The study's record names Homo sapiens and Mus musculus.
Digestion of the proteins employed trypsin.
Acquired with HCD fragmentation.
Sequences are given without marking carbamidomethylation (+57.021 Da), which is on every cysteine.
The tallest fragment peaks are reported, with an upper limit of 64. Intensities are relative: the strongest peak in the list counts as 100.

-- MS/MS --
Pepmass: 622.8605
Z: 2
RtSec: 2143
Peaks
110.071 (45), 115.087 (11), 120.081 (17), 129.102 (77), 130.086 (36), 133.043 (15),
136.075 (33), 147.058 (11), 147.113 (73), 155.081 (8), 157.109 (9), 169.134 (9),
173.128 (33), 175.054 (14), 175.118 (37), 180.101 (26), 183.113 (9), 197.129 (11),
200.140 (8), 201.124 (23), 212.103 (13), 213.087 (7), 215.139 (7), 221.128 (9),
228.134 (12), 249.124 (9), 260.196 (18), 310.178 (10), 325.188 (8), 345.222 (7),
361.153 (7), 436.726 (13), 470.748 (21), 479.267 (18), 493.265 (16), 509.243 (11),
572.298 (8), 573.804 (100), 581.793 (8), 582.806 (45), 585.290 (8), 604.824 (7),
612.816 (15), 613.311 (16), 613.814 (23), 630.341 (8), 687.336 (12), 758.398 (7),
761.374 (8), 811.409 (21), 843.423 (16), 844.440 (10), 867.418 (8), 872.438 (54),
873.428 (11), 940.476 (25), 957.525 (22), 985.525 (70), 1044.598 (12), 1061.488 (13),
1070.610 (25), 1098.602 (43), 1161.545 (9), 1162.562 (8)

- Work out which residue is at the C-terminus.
  Residue: lysine (K).

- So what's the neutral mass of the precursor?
  With 1.00728 as the proton mass, (m/z − 1.00728) × 2 = 1243.706 Da.

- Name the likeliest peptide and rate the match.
  SLCLRQNLIK
Probability: 99%
Next best: none

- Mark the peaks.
  129.102	y1-H2O
130.086	y1-NH3
133.043	C(cam) immonium
147.113	y1
173.128	a2
183.113	b2-H2O
201.124	b2
260.196	y2
361.153	b3
436.726	b7^2+
493.265	b8^2+
613.311	b5-NH3
630.341	b5
758.398	b6
844.440	a7
872.438	b7
957.525	a8
985.525	b8
1044.598	y8
1070.610	a9
1098.602	b9

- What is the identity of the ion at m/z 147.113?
  That peak, m/z 147.113, is y1: the last residue (K), charge 1+.

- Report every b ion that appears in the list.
  b2, b3, b5, b6, b7, b8 and b9.

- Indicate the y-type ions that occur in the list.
  y1, y2 and y8.